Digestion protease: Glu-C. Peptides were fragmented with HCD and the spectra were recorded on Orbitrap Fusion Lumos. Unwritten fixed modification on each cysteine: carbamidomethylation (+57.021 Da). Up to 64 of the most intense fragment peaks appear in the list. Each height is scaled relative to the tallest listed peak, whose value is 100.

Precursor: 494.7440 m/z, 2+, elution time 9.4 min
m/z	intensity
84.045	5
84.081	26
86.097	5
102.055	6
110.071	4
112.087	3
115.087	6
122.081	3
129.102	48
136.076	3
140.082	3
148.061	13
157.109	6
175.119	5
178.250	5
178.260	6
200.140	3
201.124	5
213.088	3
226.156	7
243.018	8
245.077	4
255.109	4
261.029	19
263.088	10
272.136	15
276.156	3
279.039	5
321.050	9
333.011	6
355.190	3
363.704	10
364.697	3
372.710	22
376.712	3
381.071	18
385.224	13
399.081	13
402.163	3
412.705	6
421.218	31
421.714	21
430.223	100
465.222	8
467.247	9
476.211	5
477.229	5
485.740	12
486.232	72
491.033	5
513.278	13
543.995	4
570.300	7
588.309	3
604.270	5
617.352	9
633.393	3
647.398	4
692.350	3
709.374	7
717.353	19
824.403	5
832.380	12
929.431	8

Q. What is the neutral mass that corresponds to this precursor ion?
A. 987.473 Da; that is (m/z − 1.00728) times 2.

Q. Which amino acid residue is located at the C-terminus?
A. E = glutamate.

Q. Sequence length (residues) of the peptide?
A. Residue count: 8.

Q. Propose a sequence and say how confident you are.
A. RDLQGRDE (0.99)

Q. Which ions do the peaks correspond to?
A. {"y1": 148.06, "y2": 263.09, "y4": 476.21, "y5": 604.27, "y6": 717.35, "y7": 832.38, "b2": 272.14, "b3": 385.22, "b4": 513.28, "b5": 570.30, "b6(2+)": 363.70, "b7(2+)": 421.22, "y2-H2O": 245.08, "y3-NH3": 402.16, "b2-NH3": 255.11, "b6-NH3": 709.37, "b6-NH3(2+)": 355.19, "b7-NH3": 824.40, "b7-NH3(2+)": 412.71, "p-H2O(2+)": 485.74, "p-NH3(2+)": 486.23, "immonium E-H2O": 84.05, "immonium L/I": 86.10, "immonium E": 102.06, "immonium R-NH3": 112.09}

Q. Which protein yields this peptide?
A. Myosin-14 (MYH14, Q7Z406), residues 1595 to 1602 (not unique: other genes encoding it, 1).

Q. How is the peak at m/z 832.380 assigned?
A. The peak at m/z 832.380 is assigned to y7, which represents the last 7 residues (DLQGRDE), charge 1+.